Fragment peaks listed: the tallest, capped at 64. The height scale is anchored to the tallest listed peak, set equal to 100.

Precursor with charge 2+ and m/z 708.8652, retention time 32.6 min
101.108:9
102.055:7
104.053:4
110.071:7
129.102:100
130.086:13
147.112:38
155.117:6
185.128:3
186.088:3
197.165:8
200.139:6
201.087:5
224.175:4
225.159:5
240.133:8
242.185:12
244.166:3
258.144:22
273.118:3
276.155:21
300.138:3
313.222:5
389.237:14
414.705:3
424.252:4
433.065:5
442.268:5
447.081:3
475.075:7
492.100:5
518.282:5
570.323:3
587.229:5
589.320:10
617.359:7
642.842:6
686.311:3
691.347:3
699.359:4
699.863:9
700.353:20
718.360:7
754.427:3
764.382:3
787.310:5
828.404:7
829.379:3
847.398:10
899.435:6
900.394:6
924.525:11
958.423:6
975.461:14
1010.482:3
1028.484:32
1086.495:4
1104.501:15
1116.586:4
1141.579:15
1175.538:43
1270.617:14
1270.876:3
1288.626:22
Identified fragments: y1 +K 147.11 | y2 +E 276.16 | y3 +I 389.24 | y4 +E 518.28 | y5 +A 589.32 | y6 +E 718.36 | y7 +E 847.40 | y8 +Q 975.46 | y9 +E 1104.50 | y10 +A 1175.54 | y11 +L 1288.63 | b2 +KL 242.19 | b3 +A 313.22 | b4 +E 442.27 | b5 +Q 570.32 | b6 +E 699.36 | b7 +E 828.40 | b7++ 414.71 | b8 +A 899.44 | b9 +E 1028.48 | b10 +I 1141.58 | b11 +E 1270.62 | y1-H2O 129.10 | y1-NH3 130.09 | y2-H2O 258.14 | y7-H2O 829.38 | y8-NH3 958.42 | y9-H2O 1086.50 | b2-H2O 224.18 | b2-NH3 225.16 | b4-H2O 424.25 | b9-H2O 1010.48 | a1 101.11 | precursor-H2O++ 699.86 | precursor-NH3++ 700.35 | internal LA 185.13 | internal AE 201.09 | imm E 102.06
Call: KLAEQEEAEIEK
How sure: near certain
Other candidates: none
Formula: C60H101N15O24
Intensity explained: 80%
Bonds covered: 11 of 11
Residues the ladder does not order: none

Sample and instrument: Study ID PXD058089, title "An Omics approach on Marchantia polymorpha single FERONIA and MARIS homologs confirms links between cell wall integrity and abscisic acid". Sample origin: Marchantia polymorpha. The sample: run type: fraction series; material: thallus with rhizoids; pooled conditions: Tak-1, Tak-2, Mpfer-1, Mpmri-1; extract: strong cation exchange fractionation; fraction: SCX fraction 7. Enzymatic digestion was performed using trypsin. How were the spectra acquired? On Q Exactive Plus, using HCD.